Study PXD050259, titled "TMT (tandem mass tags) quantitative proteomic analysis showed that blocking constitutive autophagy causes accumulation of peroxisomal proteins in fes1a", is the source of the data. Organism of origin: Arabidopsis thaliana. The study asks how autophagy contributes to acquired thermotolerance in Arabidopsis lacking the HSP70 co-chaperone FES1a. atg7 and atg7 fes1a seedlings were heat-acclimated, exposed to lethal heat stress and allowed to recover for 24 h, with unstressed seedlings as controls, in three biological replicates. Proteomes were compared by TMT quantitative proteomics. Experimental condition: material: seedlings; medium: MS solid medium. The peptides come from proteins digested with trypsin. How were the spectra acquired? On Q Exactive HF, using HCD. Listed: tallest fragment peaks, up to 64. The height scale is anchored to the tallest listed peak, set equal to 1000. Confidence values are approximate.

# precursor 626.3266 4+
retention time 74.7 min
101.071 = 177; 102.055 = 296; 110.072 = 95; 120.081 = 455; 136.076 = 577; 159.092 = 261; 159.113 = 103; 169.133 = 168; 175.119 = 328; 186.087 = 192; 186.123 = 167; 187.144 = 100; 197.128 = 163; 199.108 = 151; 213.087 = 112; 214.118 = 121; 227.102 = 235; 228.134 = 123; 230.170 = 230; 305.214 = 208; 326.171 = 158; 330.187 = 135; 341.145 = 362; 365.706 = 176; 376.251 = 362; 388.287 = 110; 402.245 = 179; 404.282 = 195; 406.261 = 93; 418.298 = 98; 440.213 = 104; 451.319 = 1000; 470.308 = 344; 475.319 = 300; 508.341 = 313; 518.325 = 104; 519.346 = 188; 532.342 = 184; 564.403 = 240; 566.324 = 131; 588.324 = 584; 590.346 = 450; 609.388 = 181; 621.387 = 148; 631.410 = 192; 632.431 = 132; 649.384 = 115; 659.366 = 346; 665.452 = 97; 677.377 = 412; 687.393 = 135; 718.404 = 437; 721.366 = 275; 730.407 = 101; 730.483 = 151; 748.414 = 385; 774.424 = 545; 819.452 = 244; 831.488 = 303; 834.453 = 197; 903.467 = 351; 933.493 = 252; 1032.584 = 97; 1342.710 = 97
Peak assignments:
ion	m/z
immonium Q	101.071
immonium E	102.055
immonium W	159.092
y1	175.119
tag ion	305.214
int. PEN	341.145
b1	376.251
y3	402.245
int. PENV	440.213
b2	475.319
y4	588.324
b3	590.346
a4	649.384
b4-H2O	659.366
b4	677.377
y5	687.393
b5-H2O	730.407
b5	748.414
y6	774.424
b6	819.452
y7	903.467
b7	933.493
Shortlist:
1) [TMTpro]-AVDSAANVQPENVESVWNLR [secure]
Molecular formula: C102[13C]7H173N29[15N]2O36
Calculated mass: 2501.2835 Da
Share of listed intensity explained: 43%
Bonds covered: 13 of 19
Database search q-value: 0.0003
Observed mass: 2501.277 Da
Further peaks fit a co-eluting peptide: [TMTpro]-GVAADLPVELTGK[TMTpro]/3 at m/z 626.71, with y1 451.319, y2 508.341, b3 532.342, y3 609.388, b5 718.404, b6 831.488